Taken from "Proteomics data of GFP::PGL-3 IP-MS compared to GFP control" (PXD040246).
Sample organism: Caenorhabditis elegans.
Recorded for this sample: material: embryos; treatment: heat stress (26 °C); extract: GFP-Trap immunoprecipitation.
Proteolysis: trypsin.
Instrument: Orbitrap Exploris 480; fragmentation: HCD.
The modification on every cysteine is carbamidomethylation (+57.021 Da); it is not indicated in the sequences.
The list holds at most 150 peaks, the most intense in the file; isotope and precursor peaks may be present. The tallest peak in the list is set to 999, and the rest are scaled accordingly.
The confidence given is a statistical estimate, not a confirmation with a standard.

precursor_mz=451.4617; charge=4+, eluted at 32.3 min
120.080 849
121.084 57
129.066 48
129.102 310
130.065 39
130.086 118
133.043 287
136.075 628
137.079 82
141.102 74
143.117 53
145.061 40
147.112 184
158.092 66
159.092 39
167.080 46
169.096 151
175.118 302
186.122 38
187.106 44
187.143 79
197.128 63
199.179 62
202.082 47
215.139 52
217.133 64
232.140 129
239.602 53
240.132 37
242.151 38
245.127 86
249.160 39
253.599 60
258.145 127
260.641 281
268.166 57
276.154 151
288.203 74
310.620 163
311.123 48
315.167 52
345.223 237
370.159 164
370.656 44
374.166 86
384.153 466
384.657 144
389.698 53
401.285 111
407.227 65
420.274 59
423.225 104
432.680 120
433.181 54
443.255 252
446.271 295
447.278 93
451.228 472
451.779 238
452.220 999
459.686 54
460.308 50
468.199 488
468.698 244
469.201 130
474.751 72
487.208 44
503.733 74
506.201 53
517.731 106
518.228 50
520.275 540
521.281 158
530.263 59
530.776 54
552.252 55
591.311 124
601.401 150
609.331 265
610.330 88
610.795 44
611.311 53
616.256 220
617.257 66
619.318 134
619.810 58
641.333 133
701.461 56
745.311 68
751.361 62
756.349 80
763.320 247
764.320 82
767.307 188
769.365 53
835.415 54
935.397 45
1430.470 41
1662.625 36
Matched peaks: y1 +R = 175.118; y2 +G = 232.140; y3 +L = 345.223; y4 +T = 446.271; y5 +Y = 609.331; y6 +C = 769.365; b4(2+) = 253.599; b5(2+) +N = 310.620; b6 +F = 767.307; b6(2+) = 384.153; b7(2+) +P = 432.680; b8 +A = 935.397; b8(2+) = 468.199; b9(2+) +V = 517.731; y1-NH3 = 158.092; y6-H2O = 751.361; b8-NH3(2+) = 459.686; int(PA-CO) = 141.102; int(PA) = 169.096; int(TL-CO) = 187.143; int(TL-H2O) = 197.128; int(TL) = 215.139; int(FP-CO) = 217.133; int(FP) = 245.127; int(PAV) = 268.166; imm(F) = 120.080; imm(C(cam)) = 133.043; imm(Y) = 136.075; imm(F) M+1 = 121.084; imm(Y) M+1 = 137.079; b5(2+) M+1 = 311.123; b6(2+) M+1 = 384.657; b7(2+) M+1 = 433.181; y4 M+1 = 447.278; b8(2+) M+1 = 468.698; b8(2+) M+2 = 469.201; b9(2+) M+1 = 518.228; y5 M+1 = 610.330
Top candidate: HCAHNFPAVCYTLGR (prob. 99%)
Bonds covered: 11 of 14; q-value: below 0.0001; Precursor neutral mass: 1801.818 Da